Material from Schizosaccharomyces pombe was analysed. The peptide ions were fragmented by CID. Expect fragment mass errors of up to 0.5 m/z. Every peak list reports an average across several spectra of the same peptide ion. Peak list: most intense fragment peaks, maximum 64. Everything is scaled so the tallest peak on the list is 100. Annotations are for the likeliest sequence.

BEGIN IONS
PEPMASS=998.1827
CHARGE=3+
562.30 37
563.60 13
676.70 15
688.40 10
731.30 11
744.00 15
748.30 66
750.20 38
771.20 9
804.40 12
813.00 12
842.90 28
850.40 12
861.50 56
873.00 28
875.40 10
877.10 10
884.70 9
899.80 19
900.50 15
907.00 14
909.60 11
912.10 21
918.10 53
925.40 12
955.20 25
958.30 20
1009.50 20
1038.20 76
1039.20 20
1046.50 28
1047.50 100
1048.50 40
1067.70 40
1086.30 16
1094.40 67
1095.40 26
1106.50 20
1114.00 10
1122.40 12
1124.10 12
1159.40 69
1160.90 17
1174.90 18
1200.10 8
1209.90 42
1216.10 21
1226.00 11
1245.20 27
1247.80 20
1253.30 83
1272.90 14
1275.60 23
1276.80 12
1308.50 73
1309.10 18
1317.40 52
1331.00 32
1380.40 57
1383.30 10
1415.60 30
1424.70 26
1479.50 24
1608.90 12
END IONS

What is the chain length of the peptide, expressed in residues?
26 residues.

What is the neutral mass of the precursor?
Result 2991.526 Da; calc: (m/z − 1.00728) × 3.

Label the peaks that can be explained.
562.30 (y5) | 748.30 (y6 +W) | 861.50 (y7 +I) | 1047.50 (y9 +AD) | 1275.60 (y11 +DI) | 804.40 (y14^2+ +QGM[Oxidation]) | 925.40 (y16^2+ +EL) | 1038.20 (y18^2+ +KP) | 1094.40 (y19^2+ +L) | 1159.40 (y20^2+ +E) | 1209.90 (y21^2+ +T) | 1253.30 (y22^2+ +S) | 1317.40 (y23^2+ +Q) | 1046.50 (b9) | 1009.50 (b18^2+) | 1216.10 (b21^2+ +DIW) | 1331.00 (b23^2+ +TQ) | 1380.40 (b24^2+ +V) | 900.50 (b8-H2O) | 850.40 (b15-H2O^2+) | 1114.00 (b20-H2O^2+) | 731.30 (y6-NH3 or y13-H2O^2+) | 1048.50 (y9 M+1)

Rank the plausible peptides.
FLVQSTELKPELQGM[Oxidation]DIADIWTQVSK
Assignment confidence: 0.99

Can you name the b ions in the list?
b9, b18, b21, b23 and b24.

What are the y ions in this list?
y5, y6, y7, y9, y11, y14, y16, y18, y19, y20, y21, y22 and y23.

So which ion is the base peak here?
Identity of m/z 1047.50: y9 - the last 9 residues (ADIWTQVSK), charge 1+.